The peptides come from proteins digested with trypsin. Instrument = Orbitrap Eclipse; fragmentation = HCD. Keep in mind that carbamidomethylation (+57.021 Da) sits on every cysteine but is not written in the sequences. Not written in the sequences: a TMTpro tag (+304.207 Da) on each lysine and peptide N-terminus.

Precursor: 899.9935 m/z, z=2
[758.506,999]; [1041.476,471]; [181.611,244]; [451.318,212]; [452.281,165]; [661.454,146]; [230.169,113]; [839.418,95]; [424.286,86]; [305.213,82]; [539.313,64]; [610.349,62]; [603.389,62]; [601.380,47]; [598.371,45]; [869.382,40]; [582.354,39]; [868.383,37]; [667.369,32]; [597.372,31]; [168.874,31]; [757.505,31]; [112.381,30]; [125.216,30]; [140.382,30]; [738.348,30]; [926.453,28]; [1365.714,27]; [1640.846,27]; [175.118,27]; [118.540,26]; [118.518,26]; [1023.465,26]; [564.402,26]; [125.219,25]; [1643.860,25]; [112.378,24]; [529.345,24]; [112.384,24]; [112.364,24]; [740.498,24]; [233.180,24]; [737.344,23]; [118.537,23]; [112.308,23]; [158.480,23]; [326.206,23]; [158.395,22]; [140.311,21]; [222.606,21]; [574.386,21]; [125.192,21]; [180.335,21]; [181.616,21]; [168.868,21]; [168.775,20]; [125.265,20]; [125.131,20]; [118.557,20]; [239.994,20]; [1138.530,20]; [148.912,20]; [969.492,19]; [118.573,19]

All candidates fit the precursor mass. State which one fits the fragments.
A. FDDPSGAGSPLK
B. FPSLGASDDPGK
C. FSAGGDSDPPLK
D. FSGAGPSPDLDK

FSAGGDSDPPLK, labeled C. The matched b and y ions number 5 for A, 2 for B, 12 for C and 4 for D.

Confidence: firm, 99%
Labelled peaks:
y4	758.506
b8	1041.476
y1	451.318
b1	452.281
y3	661.454
b6	839.418
a1	424.286
whole tag	305.213
b2	539.313
b3	610.349
a3	582.354
b4	667.369
b7	926.453
b8-H2O	1023.465
y2	564.402
y4-H2O	740.498
b9	1138.530